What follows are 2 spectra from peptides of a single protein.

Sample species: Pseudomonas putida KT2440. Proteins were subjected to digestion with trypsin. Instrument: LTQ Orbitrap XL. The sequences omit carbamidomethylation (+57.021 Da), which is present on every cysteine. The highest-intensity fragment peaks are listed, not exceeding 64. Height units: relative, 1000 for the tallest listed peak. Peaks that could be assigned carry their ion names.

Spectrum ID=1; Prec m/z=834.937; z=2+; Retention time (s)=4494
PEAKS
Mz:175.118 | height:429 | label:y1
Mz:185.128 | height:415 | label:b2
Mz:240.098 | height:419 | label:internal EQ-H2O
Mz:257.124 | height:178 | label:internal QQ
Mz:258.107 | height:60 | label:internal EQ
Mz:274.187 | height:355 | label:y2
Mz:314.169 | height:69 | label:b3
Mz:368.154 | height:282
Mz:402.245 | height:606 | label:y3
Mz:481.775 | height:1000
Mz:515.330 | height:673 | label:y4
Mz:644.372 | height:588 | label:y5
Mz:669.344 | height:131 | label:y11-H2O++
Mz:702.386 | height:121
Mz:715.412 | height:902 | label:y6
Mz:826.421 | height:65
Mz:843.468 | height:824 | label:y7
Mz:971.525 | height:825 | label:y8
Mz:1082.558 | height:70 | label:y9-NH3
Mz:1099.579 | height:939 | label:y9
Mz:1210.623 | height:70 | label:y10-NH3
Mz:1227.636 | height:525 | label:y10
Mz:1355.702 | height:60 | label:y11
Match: IAEQQQQQAELQVR (confidence 99%)

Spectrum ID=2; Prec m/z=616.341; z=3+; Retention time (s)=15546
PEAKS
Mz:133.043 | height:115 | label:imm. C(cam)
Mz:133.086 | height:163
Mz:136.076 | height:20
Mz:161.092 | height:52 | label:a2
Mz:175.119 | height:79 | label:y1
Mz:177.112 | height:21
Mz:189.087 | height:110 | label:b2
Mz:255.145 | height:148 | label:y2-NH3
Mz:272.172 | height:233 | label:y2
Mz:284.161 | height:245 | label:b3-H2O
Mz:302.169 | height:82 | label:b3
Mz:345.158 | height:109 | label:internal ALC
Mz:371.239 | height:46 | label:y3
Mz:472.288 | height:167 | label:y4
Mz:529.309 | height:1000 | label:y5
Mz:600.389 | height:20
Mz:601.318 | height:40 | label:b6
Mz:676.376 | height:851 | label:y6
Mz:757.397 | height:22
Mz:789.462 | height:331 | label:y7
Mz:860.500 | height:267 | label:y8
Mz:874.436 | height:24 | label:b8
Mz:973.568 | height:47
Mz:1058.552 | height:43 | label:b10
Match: STLLDALCLALFGTVPR (confidence 99%)

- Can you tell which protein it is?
  Nuclease SbcCD subunit C (sbcC, Q88LB1).

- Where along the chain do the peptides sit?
  STLLDALCLALFGTVPR (44-60), IAEQQQQQAELQVR (328-341).

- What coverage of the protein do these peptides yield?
  The peptides cover 31 of the 1214 residues, i.e. 3%.